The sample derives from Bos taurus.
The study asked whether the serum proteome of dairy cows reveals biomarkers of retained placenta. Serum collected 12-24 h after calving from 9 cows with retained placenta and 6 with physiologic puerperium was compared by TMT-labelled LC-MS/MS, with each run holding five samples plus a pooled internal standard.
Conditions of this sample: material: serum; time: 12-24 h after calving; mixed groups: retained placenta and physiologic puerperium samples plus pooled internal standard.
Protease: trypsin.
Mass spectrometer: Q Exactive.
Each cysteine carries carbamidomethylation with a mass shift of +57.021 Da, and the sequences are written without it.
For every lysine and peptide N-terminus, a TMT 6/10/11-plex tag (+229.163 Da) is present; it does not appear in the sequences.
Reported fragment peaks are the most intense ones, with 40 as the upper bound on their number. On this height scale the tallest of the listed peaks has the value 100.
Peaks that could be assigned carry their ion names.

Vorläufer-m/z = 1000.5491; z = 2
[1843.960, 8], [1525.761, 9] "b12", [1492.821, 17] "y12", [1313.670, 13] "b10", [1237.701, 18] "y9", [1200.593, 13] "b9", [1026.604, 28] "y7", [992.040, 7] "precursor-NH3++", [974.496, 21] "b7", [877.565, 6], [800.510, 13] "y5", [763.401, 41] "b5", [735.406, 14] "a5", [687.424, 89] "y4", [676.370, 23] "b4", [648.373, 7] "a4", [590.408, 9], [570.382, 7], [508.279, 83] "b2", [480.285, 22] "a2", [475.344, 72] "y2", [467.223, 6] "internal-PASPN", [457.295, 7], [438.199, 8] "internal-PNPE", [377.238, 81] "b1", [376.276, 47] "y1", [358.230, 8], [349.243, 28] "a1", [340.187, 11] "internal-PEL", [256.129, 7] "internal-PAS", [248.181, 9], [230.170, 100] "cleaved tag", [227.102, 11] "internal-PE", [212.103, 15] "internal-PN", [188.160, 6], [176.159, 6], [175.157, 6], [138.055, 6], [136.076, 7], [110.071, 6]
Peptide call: FMPASPNPELPDVK (very strong)
Modified residues: only the fixed ones
Formula: C86[13C]8H148N18[15N]2O25S
Calculated mass: 1999.0854 Da
Explained intensity: 90%
Backbone bonds with an ion: 9 of 13
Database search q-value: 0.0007
Precursor neutral mass: 1999.084 Da
Specificity: one end was not made by the enzyme
Residues whose order the peaks leave open: P3-A4, P6-N7, P8-E9, P11-D12